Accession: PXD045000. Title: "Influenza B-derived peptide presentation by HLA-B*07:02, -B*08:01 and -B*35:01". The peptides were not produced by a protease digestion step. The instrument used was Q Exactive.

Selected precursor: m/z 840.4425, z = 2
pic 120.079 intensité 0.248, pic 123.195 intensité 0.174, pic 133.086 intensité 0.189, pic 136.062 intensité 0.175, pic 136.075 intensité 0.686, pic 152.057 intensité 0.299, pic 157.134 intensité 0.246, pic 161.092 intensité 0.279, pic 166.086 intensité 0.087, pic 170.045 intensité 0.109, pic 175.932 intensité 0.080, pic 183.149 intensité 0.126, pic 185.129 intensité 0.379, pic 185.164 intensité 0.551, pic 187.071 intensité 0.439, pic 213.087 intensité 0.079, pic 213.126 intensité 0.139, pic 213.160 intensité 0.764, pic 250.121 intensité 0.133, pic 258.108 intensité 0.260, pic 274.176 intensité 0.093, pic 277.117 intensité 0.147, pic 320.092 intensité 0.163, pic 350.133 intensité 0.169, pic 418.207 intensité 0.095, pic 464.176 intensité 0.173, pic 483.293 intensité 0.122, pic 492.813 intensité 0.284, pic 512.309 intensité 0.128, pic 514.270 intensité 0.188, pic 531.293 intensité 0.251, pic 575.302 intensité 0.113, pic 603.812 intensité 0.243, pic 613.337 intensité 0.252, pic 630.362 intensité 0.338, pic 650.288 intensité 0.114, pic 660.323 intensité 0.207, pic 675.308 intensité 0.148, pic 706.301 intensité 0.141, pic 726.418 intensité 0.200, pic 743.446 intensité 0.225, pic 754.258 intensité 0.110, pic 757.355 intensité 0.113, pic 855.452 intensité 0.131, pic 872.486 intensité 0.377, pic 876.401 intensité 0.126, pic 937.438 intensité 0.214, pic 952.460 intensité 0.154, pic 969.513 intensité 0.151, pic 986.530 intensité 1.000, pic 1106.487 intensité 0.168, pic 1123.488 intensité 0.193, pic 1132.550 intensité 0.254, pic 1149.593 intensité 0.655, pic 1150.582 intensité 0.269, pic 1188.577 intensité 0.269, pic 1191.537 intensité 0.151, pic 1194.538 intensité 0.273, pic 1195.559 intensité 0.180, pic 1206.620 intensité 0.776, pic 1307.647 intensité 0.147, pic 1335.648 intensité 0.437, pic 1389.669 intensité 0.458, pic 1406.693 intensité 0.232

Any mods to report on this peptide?
No, there is none to report.

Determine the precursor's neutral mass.
It is 1678.870 Da, since (m/z − 1.00728) × 2 gives that value.

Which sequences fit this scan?
VIVGNFLENYGEALAA
Match confidence: 99%

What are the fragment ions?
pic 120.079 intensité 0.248 [imm F], pic 123.195 intensité 0.174 [n/a], pic 133.086 intensité 0.189 [n/a], pic 136.062 intensité 0.175 [n/a], pic 136.075 intensité 0.686 [imm Y], pic 152.057 intensité 0.299 [n/a], pic 157.134 intensité 0.246 [int AL-CO], pic 161.092 intensité 0.279 [y2], pic 166.086 intensité 0.087 [n/a], pic 170.045 intensité 0.109 [n/a], pic 175.932 intensité 0.080 [n/a], pic 183.149 intensité 0.126 [n/a], pic 185.129 intensité 0.379 [int AL], pic 185.164 intensité 0.551 [a2], pic 187.071 intensité 0.439 [int GE], pic 213.087 intensité 0.079 [n/a], pic 213.126 intensité 0.139 [n/a], pic 213.160 intensité 0.764 [b2], pic 250.121 intensité 0.133 [n/a], pic 258.108 intensité 0.260 [int GEA], pic 274.176 intensité 0.093 [y3], pic 277.117 intensité 0.147 [n/a], pic 320.092 intensité 0.163 [n/a], pic 350.133 intensité 0.169 [int YGE], pic 418.207 intensité 0.095 [int VGNF], pic 464.176 intensité 0.173 [int ENYG], pic 483.293 intensité 0.122 [b5], pic 492.813 intensité 0.284 [n/a], pic 512.309 intensité 0.128 [n/a], pic 514.270 intensité 0.188 [n/a], pic 531.293 intensité 0.251 [n/a], pic 575.302 intensité 0.113 [n/a], pic 603.812 intensité 0.243 [n/a], pic 613.337 intensité 0.252 [b6-NH3], pic 630.362 intensité 0.338 [b6], pic 650.288 intensité 0.114 [n/a], pic 660.323 intensité 0.207 [n/a], pic 675.308 intensité 0.148 [n/a], pic 706.301 intensité 0.141 [n/a], pic 726.418 intensité 0.200 [b7-NH3], pic 743.446 intensité 0.225 [b7], pic 754.258 intensité 0.110 [n/a], pic 757.355 intensité 0.113 [n/a], pic 855.452 intensité 0.131 [b8-NH3], pic 872.486 intensité 0.377 [b8], pic 876.401 intensité 0.126 [n/a], pic 937.438 intensité 0.214 [n/a], pic 952.460 intensité 0.154 [n/a], pic 969.513 intensité 0.151 [b9-NH3], pic 986.530 intensité 1.000 [b9], pic 1106.487 intensité 0.168 [n/a], pic 1123.488 intensité 0.193 [n/a], pic 1132.550 intensité 0.254 [n/a], pic 1149.593 intensité 0.655 [b10], pic 1150.582 intensité 0.269 [n/a], pic 1188.577 intensité 0.269 [n/a], pic 1191.537 intensité 0.151 [n/a], pic 1194.538 intensité 0.273 [n/a], pic 1195.559 intensité 0.180 [n/a], pic 1206.620 intensité 0.776 [b11], pic 1307.647 intensité 0.147 [n/a], pic 1335.648 intensité 0.437 [b12], pic 1389.669 intensité 0.458 [b13-NH3], pic 1406.693 intensité 0.232 [b13]

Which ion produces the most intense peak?
m/z 986.530 corresponds to b9, i.e. the first 9 residues (VIVGNFLEN), charge 1+.

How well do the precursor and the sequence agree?
We calculate m/z 840.4356, so the error is +8.2 ppm.

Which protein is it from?
Solute carrier family 12 member 6 (SLC12A6, Q9UHW9), residues 795 to 810.

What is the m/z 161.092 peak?
m/z 161.092 is assigned as y2, that is, the last 2 residues (AA), charge 1+.